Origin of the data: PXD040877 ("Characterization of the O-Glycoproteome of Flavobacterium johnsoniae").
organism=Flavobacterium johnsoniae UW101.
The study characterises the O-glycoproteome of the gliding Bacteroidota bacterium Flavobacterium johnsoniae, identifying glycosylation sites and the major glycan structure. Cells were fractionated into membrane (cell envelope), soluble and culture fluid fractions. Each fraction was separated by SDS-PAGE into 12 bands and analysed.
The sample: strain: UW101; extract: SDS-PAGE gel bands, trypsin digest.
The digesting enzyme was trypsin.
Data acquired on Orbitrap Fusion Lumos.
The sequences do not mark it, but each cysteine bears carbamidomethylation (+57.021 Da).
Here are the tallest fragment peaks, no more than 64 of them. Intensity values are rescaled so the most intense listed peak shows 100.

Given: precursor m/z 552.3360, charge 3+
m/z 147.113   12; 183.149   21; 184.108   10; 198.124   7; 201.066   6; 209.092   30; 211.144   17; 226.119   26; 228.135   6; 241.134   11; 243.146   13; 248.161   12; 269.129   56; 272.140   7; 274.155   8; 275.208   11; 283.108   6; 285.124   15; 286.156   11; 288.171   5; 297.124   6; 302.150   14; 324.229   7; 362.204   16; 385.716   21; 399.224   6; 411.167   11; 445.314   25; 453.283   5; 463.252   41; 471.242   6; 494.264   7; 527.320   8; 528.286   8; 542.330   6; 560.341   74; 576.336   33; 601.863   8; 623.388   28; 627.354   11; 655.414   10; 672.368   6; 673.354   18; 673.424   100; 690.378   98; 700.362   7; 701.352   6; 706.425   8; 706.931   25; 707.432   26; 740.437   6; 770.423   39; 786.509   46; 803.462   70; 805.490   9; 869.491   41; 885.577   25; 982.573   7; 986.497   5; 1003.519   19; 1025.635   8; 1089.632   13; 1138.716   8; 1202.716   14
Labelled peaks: 147.113: y1, 183.149: int PI-28, 211.144: int PI, 226.119: b2-17, 243.146: b2, 275.208: y2, 324.229: int PIL, 385.716: b7(2+), 399.224: int IIN[Deamidated]G, 445.314: y4, 453.283: b4, 528.286: int PILGM[Oxidation], 560.341: y5, 601.863: y11(2+), 623.388: b6, 627.354: int PILGM[Oxidation]V, 673.424: y6, 706.425: b7-64, 706.931: y13(2+), 707.432: y13(2+) M+1, 770.423: b7, 786.509: y7, 805.490: b8-64, 869.491: b8, 885.577: y8, 982.573: b9, 1025.635: y10-64, 1089.632: y10, 1138.716: y11-64, 1202.716: y11
Candidate sequences:
1) NKPILGM[Oxidation]VIIN[Deamidated]GLKK (secure)
PTMs: oxidation on M7 and deamidation on N11 | Calculated mass: 1653.9851 Da | Precursor error: +0.6 ppm | Matched intensity: 53% | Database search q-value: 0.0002 | From protein: DUF2147 domain-containing protein (Fjoh_3486, A5FE62) | Protein's organism: Flavobacterium johnsoniae | Neutral mass: 1653.986 Da | Stretches of unproven order: N1-K2, P3-I4, G12-L13